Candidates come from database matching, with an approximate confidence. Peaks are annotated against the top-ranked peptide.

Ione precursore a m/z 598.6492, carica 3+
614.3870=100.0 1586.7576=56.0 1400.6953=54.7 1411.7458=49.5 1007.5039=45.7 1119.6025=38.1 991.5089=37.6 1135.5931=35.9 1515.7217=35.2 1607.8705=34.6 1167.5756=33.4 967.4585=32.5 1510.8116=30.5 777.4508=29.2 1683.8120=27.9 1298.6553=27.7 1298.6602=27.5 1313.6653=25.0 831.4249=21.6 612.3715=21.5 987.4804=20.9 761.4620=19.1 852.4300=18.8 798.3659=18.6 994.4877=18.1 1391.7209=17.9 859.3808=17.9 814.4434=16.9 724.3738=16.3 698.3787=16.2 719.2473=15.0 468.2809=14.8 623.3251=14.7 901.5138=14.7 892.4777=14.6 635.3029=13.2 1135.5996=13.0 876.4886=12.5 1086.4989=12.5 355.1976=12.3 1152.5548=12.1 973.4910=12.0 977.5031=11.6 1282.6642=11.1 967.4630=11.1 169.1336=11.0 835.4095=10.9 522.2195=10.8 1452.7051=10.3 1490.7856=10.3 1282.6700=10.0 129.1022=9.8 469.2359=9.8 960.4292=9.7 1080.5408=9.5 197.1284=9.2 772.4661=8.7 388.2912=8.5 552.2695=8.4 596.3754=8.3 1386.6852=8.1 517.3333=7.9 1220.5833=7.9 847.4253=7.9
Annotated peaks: 614.3870 [y5], 1119.6025 [y9], 991.5089 [y8], 1607.8705 [y13], 761.4620 [y6], 698.3787 [y11^2+], 468.2809 [PEKL internal], 876.4886 [y7], 355.1976 [PEK internal], 973.4910 [y8-H2O], 522.2195 [YKDD internal], 1282.6700 [y10], 129.1022 [y1-H2O], 388.2912 [y3], 596.3754 [y5-H2O], 517.3333 [y4]
Match: ADP[Oxidation]VLYKDDFPEKLK
Match probability: 70%
Close rivals: none in contention

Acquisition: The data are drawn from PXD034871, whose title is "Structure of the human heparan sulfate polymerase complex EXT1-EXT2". The biological material was derived from Homo sapiens. Recorded for this sample: strain: FreeStyle 293-F; material: purified recombinant protein complex (EXT1-EXT2); genotype: co-expression of N-terminally truncated EXT1 and EXT2 (His-tagged, secreted); extract: in-gel trypsin digest. enzyme=trypsin. The instrument used was Q Exactive.